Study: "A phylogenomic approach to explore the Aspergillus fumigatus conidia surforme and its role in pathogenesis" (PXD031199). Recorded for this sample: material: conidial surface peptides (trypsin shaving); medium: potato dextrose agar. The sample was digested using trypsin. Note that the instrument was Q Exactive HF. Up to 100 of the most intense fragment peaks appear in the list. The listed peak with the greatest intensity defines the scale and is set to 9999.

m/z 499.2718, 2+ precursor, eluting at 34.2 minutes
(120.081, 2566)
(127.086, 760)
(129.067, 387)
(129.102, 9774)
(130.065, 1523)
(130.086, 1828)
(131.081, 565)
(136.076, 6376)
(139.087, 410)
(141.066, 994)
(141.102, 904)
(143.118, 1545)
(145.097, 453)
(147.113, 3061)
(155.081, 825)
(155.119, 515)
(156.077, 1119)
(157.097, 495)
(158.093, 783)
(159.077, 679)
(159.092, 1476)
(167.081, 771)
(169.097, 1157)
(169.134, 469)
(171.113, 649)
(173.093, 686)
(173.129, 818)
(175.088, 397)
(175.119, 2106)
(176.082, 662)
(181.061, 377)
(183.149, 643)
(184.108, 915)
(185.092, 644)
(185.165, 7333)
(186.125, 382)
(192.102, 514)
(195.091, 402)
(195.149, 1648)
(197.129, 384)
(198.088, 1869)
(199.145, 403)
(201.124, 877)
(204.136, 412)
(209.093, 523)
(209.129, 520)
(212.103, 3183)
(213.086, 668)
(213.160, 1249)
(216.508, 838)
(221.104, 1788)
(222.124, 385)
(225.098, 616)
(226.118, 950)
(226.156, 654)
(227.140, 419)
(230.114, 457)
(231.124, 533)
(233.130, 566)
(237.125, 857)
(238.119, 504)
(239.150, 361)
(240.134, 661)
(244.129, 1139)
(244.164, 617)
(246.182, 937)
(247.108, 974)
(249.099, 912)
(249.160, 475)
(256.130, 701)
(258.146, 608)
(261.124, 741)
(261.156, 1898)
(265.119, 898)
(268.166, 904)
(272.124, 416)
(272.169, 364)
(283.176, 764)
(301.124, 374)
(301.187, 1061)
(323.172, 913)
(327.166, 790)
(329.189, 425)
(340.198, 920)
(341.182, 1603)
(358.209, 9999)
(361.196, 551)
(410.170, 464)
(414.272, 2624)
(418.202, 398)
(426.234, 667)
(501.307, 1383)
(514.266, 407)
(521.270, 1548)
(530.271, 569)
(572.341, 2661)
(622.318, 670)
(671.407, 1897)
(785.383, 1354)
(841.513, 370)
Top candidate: VIYTYPNK
ID confidence: 70%
Other possibilities: VLYTYPNK 30%
I/L variants: identical fragment masses.
Fragment matches (first sequence):
147.113: y1
261.156: y2
358.209: y3
521.270: y4
622.318: y5
785.383: y6
213.160: b2
129.102: y1-H2O
130.086: y1-NH3
244.129: y2-NH3
340.198: y3-H2O
341.182: y3-NH3
195.149: b2-H2O
185.165: a2
136.076: immonium Y